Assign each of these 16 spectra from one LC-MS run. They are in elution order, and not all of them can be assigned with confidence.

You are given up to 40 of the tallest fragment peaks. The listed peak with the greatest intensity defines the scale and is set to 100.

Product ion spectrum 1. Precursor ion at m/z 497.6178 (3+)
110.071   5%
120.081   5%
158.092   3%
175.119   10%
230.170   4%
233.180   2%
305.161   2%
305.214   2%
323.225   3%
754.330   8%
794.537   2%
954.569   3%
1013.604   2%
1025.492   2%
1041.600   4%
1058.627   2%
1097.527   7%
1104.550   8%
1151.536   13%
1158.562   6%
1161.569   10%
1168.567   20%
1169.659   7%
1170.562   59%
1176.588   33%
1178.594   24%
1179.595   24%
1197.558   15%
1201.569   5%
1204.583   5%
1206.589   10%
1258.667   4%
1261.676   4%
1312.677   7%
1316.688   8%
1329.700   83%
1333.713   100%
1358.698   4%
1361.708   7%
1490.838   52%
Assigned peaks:
175.119 → y1
754.330 → y6
794.537 → b2
954.569 → b3
1041.600 → b4
1169.659 → b5
158.092 → y1-NH3
305.161 → y2-NH3
1013.604 → a4
1490.838 → p
120.081 → imm. F
305.214 → intact tag
Best candidate: (tmtpro)-K(tmtpro)GC(cam)SQFR
Posterior probability: 0.90
Precursor neutral mass: 1489.832 Da

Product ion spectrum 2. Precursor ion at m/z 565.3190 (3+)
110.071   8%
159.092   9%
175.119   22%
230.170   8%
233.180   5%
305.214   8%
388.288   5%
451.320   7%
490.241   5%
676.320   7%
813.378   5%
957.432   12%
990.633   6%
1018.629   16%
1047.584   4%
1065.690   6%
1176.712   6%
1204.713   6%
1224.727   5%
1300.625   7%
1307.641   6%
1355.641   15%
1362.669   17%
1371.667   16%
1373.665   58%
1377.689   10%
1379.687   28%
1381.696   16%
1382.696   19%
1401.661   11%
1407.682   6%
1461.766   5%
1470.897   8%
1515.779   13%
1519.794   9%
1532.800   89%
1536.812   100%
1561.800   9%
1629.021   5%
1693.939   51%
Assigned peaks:
175.119 → y1
490.241 → y3
676.320 → y4
813.378 → y5
957.432 → y7
1018.629 → b4
1204.713 → b5
990.633 → a4
1176.712 → a5
1693.939 → p
110.071 → imm. H
159.092 → imm. W
305.214 → intact tag
Best candidate: (tmtpro)-K(tmtpro)GSHWWER
Posterior probability: 0.90
Precursor neutral mass: 1692.935 Da

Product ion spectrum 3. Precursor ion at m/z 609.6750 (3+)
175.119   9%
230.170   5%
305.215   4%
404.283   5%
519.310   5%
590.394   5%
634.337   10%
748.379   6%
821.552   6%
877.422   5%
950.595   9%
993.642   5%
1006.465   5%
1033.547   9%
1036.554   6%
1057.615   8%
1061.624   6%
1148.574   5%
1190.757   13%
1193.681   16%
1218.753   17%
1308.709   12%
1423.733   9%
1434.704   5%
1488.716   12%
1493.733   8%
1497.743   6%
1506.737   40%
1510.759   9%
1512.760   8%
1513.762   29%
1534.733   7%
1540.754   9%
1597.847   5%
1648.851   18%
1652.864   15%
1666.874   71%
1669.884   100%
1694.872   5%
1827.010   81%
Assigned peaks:
950.595 → y5
748.379 → b4
877.422 → b5
1061.624 → y6-H2O
1827.010 → p
305.215 → intact tag
Best candidate: (tmtpro)-EANEETERLK(tmtpro)
Posterior probability: 0.55
Also possible: something unlisted [0.45]
Precursor neutral mass: 1826.003 Da

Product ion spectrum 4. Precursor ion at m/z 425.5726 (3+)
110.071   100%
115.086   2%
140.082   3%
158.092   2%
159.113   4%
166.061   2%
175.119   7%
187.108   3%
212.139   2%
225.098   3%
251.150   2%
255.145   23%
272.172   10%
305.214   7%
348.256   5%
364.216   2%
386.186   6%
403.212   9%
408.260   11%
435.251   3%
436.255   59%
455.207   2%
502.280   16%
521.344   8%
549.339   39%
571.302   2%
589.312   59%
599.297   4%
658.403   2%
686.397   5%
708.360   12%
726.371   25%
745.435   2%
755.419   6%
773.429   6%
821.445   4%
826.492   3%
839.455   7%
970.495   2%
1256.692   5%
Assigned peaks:
175.119 → y1
272.172 → y2
403.212 → y3
502.280 → y4
589.312 → y5
726.371 → y6
839.455 → y7
436.255 → b1
549.339 → b2
686.397 → b3
773.429 → b4
158.092 → y1-NH3
255.145 → y2-NH3
386.186 → y3-NH3
571.302 → y5-H2O
708.360 → y6-H2O
821.445 → y7-H2O
755.419 → b4-H2O
408.260 → a1
521.344 → a2
658.403 → a3
745.435 → a4
159.113 → int(SV-CO)
187.108 → int(SV)
225.098 → int(HS)
251.150 → int(IH)
455.207 → int(HSVM)
110.071 → imm. H
305.214 → intact tag
Best candidate: (tmtpro)-MIHSVMPR
Posterior probability: 0.99
Precursor neutral mass: 1273.696 Da

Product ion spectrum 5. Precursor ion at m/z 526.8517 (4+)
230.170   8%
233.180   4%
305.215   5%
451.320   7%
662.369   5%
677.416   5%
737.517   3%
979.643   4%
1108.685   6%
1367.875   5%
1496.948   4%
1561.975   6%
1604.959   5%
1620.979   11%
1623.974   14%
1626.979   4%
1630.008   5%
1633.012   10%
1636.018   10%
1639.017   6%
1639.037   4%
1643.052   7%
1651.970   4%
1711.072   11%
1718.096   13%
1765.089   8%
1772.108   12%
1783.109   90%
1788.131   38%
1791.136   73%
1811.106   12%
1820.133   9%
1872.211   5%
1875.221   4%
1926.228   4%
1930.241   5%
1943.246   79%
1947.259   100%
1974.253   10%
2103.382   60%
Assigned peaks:
451.320 → y1
1367.875 → y6
737.517 → b1
979.643 → b3
1108.685 → b4
305.215 → intact tag
Best candidate: (tmtpro)-K(tmtpro)LEEK(tmtpro)LK(tmtpro)
Posterior probability: 0.30
Also possible: (tmtpro)-K(tmtpro)LEEIK(tmtpro)K(tmtpro) [0.10]; (tmtpro)-K(tmtpro)IEELK(tmtpro)K(tmtpro) [0.10]; (tmtpro)-LK(tmtpro)EELK(tmtpro)K(tmtpro) [0.10]; something unlisted [0.40]
Precursor neutral mass: 2103.378 Da

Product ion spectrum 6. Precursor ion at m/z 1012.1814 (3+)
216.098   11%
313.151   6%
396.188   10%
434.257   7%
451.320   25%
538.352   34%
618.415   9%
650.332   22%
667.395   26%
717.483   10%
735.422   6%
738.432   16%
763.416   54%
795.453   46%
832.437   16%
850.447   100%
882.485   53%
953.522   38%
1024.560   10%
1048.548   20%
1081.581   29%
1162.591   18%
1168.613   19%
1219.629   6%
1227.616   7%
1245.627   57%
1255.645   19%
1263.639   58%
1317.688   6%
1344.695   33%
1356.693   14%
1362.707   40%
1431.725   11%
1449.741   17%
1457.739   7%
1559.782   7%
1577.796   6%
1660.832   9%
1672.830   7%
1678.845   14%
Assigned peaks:
451.320 → y1
538.352 → y2
667.395 → y3
738.432 → y4
795.453 → y5
882.485 → y6
953.522 → y7
1024.560 → y8
1081.581 → y9
1168.613 → y10
1255.645 → y11
1356.693 → y12
1457.739 → y13
1672.830 → y15
434.257 → b1
650.332 → b3
763.416 → b4
850.447 → b5
1048.548 → b7
1162.591 → b8
1263.639 → b9
1362.707 → b10
1449.741 → b11
1577.796 → b12
1678.845 → b13
832.437 → b5-H2O
1245.627 → b9-H2O
1344.695 → b10-H2O
1431.725 → b11-H2O
1559.782 → b12-H2O
1660.832 → b13-H2O
735.422 → a4
216.098 → int(TN)
313.151 → int(PTN)
Best candidate: (tmtpro)-ESEISPTNTVSQTTSSGAASGAESK(tmtpro)
Posterior probability: 0.99
Precursor neutral mass: 3033.522 Da

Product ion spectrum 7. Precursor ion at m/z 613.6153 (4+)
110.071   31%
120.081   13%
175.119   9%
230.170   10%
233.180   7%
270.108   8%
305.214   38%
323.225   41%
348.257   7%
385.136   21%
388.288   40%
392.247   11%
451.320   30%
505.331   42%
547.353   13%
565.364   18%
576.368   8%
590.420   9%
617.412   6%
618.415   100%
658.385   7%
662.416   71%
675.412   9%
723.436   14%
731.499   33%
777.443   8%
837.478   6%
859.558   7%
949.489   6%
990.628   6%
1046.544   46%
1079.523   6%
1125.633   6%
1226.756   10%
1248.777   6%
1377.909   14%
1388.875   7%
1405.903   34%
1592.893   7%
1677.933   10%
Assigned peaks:
451.320 → y1
565.364 → y2
662.416 → y3
777.443 → y4
949.489 → y6
1046.544 → y7
1592.893 → y9
392.247 → b1
505.331 → b2
618.415 → b3
731.499 → b4
859.558 → b5
1405.903 → b7
547.353 → y2-H2O
1388.875 → b7-NH3
590.420 → a3
1377.909 → a7
270.108 → int(PGD)
385.136 → int(PGDD)
675.412 → int(QNK(tmtpro))
305.214 → intact tag
Best candidate: (tmtpro)-SLLIQNK(tmtpro)PGDDPNK(tmtpro)
Posterior probability: 0.99
Precursor neutral mass: 2450.432 Da

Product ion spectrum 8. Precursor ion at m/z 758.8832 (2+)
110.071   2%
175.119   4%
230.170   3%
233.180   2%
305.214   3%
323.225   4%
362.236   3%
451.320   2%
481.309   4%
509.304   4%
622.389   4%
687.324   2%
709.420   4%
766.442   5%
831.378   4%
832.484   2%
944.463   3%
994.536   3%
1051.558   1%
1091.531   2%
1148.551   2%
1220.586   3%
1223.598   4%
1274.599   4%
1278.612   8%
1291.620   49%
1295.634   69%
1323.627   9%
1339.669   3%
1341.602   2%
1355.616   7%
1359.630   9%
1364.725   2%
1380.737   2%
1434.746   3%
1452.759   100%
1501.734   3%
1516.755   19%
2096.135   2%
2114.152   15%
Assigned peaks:
175.119 → y1
362.236 → b1
509.304 → b2
622.389 → b3
709.420 → b4
766.442 → b5
994.536 → b7
1051.558 → b8
687.324 → y7-CH4SO
831.378 → y9-CH4SO
944.463 → y10-CH4SO
1091.531 → y11-CH4SO
481.309 → a2
1516.755 → p
305.214 → intact tag
Best candidate: (tmtpro)-GFLSGPMGSGM(ox)R
Posterior probability: 0.90
Precursor neutral mass: 1515.752 Da

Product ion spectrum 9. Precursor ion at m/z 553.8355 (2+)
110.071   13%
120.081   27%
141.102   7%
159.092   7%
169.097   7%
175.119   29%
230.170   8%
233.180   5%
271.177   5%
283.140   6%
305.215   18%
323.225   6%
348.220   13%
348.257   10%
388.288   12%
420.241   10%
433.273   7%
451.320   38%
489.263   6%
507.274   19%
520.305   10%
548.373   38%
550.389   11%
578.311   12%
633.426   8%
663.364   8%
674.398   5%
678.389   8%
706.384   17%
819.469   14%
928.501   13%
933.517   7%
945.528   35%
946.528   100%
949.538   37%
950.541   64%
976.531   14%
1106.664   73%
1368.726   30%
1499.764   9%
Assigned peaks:
175.119 → y1
674.398 → y5
433.273 → b2
520.305 → b3
706.384 → b4
819.469 → b5
271.177 → y2-NH3
678.389 → a4
1106.664 → p
159.092 → imm. W
305.215 → intact tag
Best candidate: (tmtpro)-GASWLLR
Posterior probability: 0.90
Precursor neutral mass: 1105.656 Da

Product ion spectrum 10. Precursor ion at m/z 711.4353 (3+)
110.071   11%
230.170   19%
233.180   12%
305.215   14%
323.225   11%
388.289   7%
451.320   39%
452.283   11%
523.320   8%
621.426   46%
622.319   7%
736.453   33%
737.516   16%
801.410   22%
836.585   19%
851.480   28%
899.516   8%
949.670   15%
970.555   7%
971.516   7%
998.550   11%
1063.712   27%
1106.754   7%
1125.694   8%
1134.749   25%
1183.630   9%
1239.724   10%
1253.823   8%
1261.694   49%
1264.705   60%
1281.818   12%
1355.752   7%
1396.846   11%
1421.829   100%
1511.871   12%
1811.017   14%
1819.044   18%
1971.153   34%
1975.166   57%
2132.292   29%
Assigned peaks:
451.320 → y1
621.426 → y3
736.453 → y4
851.480 → y5
998.550 → y6
1183.630 → y8
737.516 → b1
836.585 → b2
949.670 → b3
1063.712 → b4
1134.749 → b5
1281.818 → b6
1396.846 → b7
1511.871 → b8
1106.754 → a5
1253.823 → a6
2132.292 → p
305.215 → intact tag
Best candidate: (tmtpro)-K(tmtpro)VINAFDDGLK(tmtpro)
Posterior probability: 0.99
Precursor neutral mass: 2131.284 Da

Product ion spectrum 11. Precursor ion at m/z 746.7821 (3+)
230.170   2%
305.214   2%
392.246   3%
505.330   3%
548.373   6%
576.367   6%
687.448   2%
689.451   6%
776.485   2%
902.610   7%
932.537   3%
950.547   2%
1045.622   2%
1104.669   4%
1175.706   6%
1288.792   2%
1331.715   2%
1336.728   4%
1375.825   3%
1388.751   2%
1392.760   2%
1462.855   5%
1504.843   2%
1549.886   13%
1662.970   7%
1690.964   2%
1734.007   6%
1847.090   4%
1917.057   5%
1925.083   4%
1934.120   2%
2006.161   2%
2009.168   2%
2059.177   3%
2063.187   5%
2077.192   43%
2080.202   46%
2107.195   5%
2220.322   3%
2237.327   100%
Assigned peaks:
548.373 → y2
902.610 → y5
1104.669 → y7
1175.706 → y8
1288.792 → y9
1375.825 → y10
1462.855 → y11
1549.886 → y12
1662.970 → y13
1734.007 → y14
1847.090 → y15
392.246 → b1
505.330 → b2
576.367 → b3
689.451 → b4
776.485 → b5
950.547 → b7
1336.728 → b11
1690.964 → b14
687.448 → y3-NH3
932.537 → b7-H2O
1045.622 → b8-H2O
305.214 → intact tag
Best candidate: (tmtpro)-SLAISSSLASDVVRPK(tmtpro)
Posterior probability: 0.99
Precursor neutral mass: 2237.324 Da

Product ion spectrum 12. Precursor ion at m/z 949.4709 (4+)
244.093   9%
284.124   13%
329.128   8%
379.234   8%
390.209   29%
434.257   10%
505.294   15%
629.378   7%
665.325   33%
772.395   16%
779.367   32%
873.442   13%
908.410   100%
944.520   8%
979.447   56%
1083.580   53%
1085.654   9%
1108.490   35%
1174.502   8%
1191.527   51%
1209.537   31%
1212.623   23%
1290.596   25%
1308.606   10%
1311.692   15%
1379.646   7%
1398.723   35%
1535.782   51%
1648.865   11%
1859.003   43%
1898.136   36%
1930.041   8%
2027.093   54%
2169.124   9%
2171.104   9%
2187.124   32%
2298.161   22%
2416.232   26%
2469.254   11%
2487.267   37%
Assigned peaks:
390.209 → y4
772.395 → y8
873.442 → y9
1083.580 → y11
1212.623 → y12
1311.692 → y13
1398.723 → y14
1535.782 → y15
1648.865 → y16
1859.003 → y18
1930.041 → y19
2027.093 → y20
2187.124 → y21
2416.232 → y23
2487.267 → y24
434.257 → b1
505.294 → b2
665.325 → b3
779.367 → b4
908.410 → b5
979.447 → b6
1108.490 → b7
1209.537 → b8
1308.606 → b9
1379.646 → b10
2169.124 → y21-H2O
2298.161 → y22-NH3
2469.254 → y24-H2O
1191.527 → b8-H2O
1290.596 → b9-H2O
244.093 → int(NE)
329.128 → int(C(cam)PA)
379.234 → int(PAPL)
629.378 → int(PAPLIH)
Best candidate: (tmtpro)-EAC(cam)NEAETVATQC(cam)PAPLIHSVEPLTGPIDGGTR
Posterior probability: 0.99
Precursor neutral mass: 3793.854 Da

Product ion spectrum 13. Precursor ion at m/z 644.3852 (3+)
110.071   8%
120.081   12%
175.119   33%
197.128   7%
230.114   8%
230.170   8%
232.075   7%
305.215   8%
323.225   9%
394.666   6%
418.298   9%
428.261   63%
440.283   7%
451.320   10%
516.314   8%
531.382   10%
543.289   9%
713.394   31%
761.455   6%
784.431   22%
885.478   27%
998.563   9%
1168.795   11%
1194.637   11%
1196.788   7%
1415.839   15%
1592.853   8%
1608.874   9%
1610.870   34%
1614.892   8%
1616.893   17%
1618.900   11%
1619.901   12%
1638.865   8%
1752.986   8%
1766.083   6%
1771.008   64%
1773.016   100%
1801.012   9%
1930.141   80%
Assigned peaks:
175.119 → y1
516.314 → y4
1194.637 → y10
1415.839 → b7
120.081 → imm. F
305.215 → intact tag
Best candidate: (tmtpro)-K(tmtpro)TSFLTELIDR
Posterior probability: 0.90
Precursor neutral mass: 1930.134 Da

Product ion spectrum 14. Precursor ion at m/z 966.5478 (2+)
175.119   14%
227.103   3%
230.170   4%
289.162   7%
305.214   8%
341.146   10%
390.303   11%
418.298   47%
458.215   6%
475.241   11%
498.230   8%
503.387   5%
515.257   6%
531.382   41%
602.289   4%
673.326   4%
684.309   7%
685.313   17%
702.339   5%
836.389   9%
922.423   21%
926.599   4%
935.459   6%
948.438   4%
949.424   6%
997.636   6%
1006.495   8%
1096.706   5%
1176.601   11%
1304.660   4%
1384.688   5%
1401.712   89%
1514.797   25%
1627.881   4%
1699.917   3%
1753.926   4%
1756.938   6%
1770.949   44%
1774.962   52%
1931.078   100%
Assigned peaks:
175.119 → y1
289.162 → y2
515.257 → y4
602.289 → y5
673.326 → y6
836.389 → y7
935.459 → y8
1006.495 → y9
1176.601 → y11
1304.660 → y12
1401.712 → y13
1514.797 → y14
418.298 → b1
531.382 → b2
926.599 → b6
997.636 → b7
1096.706 → b8
498.230 → y4-NH3
1384.688 → y13-NH3
390.303 → a1
503.387 → a2
227.103 → int(PE)
341.146 → int(PEN)
305.214 → intact tag
Best candidate: (tmtpro)-LLPQGLAVYASPENR
Posterior probability: 0.99
Precursor neutral mass: 1931.081 Da

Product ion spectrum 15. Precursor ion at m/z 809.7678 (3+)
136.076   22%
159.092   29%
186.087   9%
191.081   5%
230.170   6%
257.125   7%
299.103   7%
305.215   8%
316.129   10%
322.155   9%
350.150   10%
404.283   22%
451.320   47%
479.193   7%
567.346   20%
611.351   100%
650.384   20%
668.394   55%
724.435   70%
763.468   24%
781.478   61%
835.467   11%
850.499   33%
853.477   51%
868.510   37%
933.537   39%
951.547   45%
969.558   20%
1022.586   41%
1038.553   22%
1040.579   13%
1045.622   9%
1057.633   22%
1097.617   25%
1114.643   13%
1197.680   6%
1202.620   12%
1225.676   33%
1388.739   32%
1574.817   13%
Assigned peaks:
451.320 → y1
611.351 → y2
724.435 → y3
853.477 → y4
1202.620 → y6
404.283 → b1
567.346 → b2
668.394 → b3
781.478 → b4
868.510 → b5
969.558 → b6
1097.617 → b8
1225.676 → b9
1388.739 → b10
1574.817 → b11
835.467 → y4-H2O
650.384 → b3-H2O
763.468 → b4-H2O
850.499 → b5-H2O
951.547 → b6-H2O
1022.586 → b7-H2O
1197.680 → a9
186.087 → int(GQ)
257.125 → int(AGQ)
316.129 → int(WE)
322.155 → int(YW-CO)
350.150 → int(YW)
479.193 → int(YWE)
136.076 → imm. Y
159.092 → imm. W
305.215 → intact tag
Best candidate: (tmtpro)-VYTLSTAGQYWELC(cam)K(tmtpro)
Posterior probability: 0.99
Precursor neutral mass: 2426.282 Da

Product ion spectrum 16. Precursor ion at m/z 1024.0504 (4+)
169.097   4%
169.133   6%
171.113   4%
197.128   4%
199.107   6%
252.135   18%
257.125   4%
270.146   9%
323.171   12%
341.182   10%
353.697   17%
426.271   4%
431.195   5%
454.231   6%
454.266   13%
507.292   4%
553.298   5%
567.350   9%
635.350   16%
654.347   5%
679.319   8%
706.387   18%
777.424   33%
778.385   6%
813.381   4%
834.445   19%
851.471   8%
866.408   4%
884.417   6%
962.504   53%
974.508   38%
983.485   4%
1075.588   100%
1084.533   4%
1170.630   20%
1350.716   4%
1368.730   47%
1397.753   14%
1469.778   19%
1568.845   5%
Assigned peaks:
679.319 → y6
778.385 → y7
974.508 → y9
1170.630 → y11
1368.730 → y13
1469.778 → y14
1568.845 → y15
507.292 → b2
635.350 → b3
706.387 → b4
777.424 → b5
834.445 → b6
962.504 → b7
1075.588 → b8
1350.716 → y13-H2O
1397.753 → b12-H2O
169.097 → int(PA)
169.133 → int(PV-CO)
171.113 → int(GL)
197.128 → int(PV)
199.107 → int(PT)
252.135 → int(PAT-H2O)
257.125 → int(AGQ)
270.146 → int(PAT)
341.182 → int(PATA)
431.195 → int(PTMT)
454.231 → int(PDGLA)
454.266 → int(PATAL)
553.298 → int(PDGLAV)
567.350 → int(PATALL)
Best candidate: (tmtpro)-AMQAAGQIPATALLPTMTPDGLAVTPTPVPVVGSQMTR
Posterior probability: 0.90
Precursor neutral mass: 4092.172 Da

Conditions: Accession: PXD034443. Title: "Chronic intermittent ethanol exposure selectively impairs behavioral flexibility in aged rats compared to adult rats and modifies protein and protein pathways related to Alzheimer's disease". The biological source of the sample is Rattus norvegicus. Sample details: material: hippocampus; time: aged (70 weeks old at start); tmt mix: ethanol gavage and water gavage rats; fraction: 14. The digestion used trypsin. The mass spectrometer used for acquisition was Q Exactive HF.